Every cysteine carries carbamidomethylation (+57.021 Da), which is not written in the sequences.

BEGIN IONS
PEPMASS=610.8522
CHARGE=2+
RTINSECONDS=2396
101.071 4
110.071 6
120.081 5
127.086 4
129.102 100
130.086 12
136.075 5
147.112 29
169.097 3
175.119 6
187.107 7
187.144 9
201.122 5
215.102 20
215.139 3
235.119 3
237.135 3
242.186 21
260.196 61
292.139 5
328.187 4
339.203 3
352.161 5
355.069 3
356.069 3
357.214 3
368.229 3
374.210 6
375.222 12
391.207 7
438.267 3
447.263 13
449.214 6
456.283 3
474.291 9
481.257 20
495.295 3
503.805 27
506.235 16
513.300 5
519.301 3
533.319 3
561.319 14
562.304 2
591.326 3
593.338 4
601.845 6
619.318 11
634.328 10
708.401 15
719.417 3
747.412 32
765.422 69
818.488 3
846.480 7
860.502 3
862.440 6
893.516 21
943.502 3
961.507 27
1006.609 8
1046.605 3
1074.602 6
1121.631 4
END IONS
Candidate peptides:
* VDLKGPHVDLK (99%)
Explained intensity: 83%; Species: Mus musculus
Marked peaks: [(110.071, "imm H"), (129.102, "y1-H2O+"), (130.086, "y1-NH3+"), (147.112, "y1+"), (187.107, "a2+"), (215.102, "b2+"), (235.119, "PH internal"), (237.135, "HV internal"), (242.186, "y2-H2O+"), (260.196, "y2+"), (292.139, "GPH internal"), (328.187, "b3+"), (352.161, "HVD internal"), (357.214, "y3-H2O+"), (374.210, "b7++"), (375.222, "y3+"), (391.207, "GPHV internal"), (438.267, "b4-H2O+"), (447.263, "y8++"), (449.214, "PHVD internal"), (456.283, "b4+"), (474.291, "y4+"), (481.257, "b9++"), (495.295, "b5-H2O+"), (503.805, "y9++"), (513.300, "b5+"), (561.319, "y10++"), (562.304, "PHVDL internal"), (601.845, "prec-H2O++"), (708.401, "y6+"), (719.417, "a7+"), (747.412, "b7+"), (765.422, "y7+"), (818.488, "a8+"), (846.480, "b8+"), (893.516, "y8+"), (943.502, "b9-H2O+"), (961.507, "b9+"), (1006.609, "y9+"), (1121.631, "y10+")]

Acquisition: Species in the dataset: Mus musculus and Rattus norvegicus. Sample details: material: brain plasma membrane-enriched fraction; genotype: TRPC1 knockout; treatment: affinity purification with anti-TRPC1 antibodies (1A+1B); extract: solubilised in ComplexioLyte CL-91. The digesting enzyme was trypsin.